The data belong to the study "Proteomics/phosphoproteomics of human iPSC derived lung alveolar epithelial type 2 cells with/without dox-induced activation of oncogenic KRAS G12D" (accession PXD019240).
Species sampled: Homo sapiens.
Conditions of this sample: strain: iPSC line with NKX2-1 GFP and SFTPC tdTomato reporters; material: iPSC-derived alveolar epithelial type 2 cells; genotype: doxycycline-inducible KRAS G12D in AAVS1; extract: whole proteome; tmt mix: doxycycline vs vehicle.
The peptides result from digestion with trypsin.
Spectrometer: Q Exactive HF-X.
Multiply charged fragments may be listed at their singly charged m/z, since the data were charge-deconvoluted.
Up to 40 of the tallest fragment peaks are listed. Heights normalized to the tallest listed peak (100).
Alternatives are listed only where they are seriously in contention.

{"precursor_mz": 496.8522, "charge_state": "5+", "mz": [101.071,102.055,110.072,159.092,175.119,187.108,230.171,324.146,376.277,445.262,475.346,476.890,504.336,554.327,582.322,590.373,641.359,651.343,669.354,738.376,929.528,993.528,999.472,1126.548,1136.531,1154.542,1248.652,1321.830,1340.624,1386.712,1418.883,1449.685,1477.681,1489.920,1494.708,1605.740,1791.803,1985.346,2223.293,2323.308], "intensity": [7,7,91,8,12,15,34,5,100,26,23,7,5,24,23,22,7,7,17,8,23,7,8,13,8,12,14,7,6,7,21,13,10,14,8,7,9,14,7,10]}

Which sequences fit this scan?
(tmt)-SQHSSSSSHWHQEGVDVK(tmt)
Certainty: 99%
Also possible: -

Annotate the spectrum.
101.07 imm(Q), 102.06 imm(E), 110.07 imm(H), 159.09 imm(W), 230.17 cleaved tag, 324.15 internal HW, 376.28 y1, 445.26 b2, 475.35 y2, 554.33 a3, 582.32 b3, 590.37 y3, 641.36 a4, 651.34 b4-H2O, 669.35 b4, 738.38 b5-H2O, 999.47 b8-H2O, 1126.55 a9, 1136.53 b9-H2O, 1154.54 b9, 1340.62 b10, 1449.69 a11, 1477.68 b11, 1605.74 b12, 1791.80 b14

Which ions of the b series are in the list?
b2, b3, b4, b9, b10, b11, b12 and b14.